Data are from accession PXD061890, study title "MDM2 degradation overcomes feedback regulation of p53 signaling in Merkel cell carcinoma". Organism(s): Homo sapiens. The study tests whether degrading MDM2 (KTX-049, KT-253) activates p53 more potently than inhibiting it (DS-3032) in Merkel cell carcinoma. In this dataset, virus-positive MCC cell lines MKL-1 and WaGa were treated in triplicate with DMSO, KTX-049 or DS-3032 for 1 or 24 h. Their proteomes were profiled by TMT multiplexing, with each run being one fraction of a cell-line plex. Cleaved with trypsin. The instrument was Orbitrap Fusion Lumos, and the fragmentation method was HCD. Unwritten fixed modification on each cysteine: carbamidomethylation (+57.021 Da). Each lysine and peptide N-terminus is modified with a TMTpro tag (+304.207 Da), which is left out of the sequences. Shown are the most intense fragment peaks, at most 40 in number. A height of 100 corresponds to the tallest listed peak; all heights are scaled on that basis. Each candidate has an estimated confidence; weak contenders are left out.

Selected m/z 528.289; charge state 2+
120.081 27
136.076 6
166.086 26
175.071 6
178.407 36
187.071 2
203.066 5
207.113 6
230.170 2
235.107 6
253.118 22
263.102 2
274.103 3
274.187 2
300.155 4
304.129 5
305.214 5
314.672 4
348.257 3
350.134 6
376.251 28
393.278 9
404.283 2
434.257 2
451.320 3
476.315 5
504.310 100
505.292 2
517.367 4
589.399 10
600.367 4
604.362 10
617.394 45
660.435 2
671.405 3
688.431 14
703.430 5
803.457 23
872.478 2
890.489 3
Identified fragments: y1+ +F at 166.086, y2+ +S at 253.118, b1+ +A at 376.251, b2+ +Q at 504.310, b3+ +L at 617.394, b4+ +A at 688.431, b5+ +D at 803.457, b6+ +S at 890.489, y2-H2O+ at 235.107, y3-H2O+ at 350.134, b3-NH3+ at 600.367, b4-NH3+ at 671.405, b6-H2O+ at 872.478, a1+ at 348.257, a2+ at 476.315, a3+ at 589.399, a4+ at 660.435, internal-DS-CO at 175.071, internal-AD at 187.071, internal-DS at 203.066, internal-ADS at 274.103, internal-LAD at 300.155, immonium F at 120.081, whole tag at 305.214
Possible identities:
1. AQLADSF (99%)
Elemental formula: C41[13C]7H75N9[15N]2O15
Cleavages seen: 6 of 6
Taxon: Homo sapiens
Observed mass: 1054.563 Da
Cleavage: one end was not made by the enzyme
Residues whose order the peaks leave open: none